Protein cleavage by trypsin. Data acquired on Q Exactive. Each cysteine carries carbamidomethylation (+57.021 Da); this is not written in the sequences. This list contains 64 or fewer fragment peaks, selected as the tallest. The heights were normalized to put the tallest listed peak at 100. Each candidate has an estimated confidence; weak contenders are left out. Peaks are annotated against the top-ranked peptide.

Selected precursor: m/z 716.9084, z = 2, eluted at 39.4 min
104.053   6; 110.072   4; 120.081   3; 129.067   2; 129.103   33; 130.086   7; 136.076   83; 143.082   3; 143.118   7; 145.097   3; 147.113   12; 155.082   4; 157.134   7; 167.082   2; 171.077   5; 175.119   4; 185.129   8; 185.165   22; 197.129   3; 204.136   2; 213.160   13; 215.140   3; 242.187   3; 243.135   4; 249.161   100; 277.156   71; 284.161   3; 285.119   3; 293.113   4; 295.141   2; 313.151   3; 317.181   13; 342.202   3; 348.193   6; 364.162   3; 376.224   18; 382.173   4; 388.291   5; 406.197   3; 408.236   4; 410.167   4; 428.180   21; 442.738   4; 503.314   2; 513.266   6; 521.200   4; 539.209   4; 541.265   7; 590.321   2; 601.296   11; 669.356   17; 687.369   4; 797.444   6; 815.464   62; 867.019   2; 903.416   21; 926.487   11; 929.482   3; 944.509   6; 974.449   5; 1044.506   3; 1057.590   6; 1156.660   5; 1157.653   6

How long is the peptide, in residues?
Peptide length = 13 residues.

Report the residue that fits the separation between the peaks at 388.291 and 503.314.
Delta = 115.023; match: aspartate (D) (residue mass 115.027).

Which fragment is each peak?
- 129.103: y1-H2O
- 130.086: y1-NH3
- 136.076: Imm-Y
- 147.113: y1
- 155.082: PG internal
- 185.165: IV-CO internal
- 213.160: IV internal
- 215.140: IE-CO internal
- 242.187: LK internal
- 243.135: IE internal
- 249.161: a2
- 277.156: b2
- 313.151: PGGT internal
- 342.202: VIE internal
- 376.224: b3
- 388.291: y3
- 408.236: y8²⁺
- 428.180: PGGTD internal
- 503.314: y4
- 541.265: PGGTDL internal
- 797.444: y8-H2O
- 815.464: y8
- 926.487: y9-H2O
- 944.509: y9
- 1057.590: y10
- 1156.660: y11
- 1157.653: y11 13C

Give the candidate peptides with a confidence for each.
YIVIEPGGTDLKK
Probability: 0.99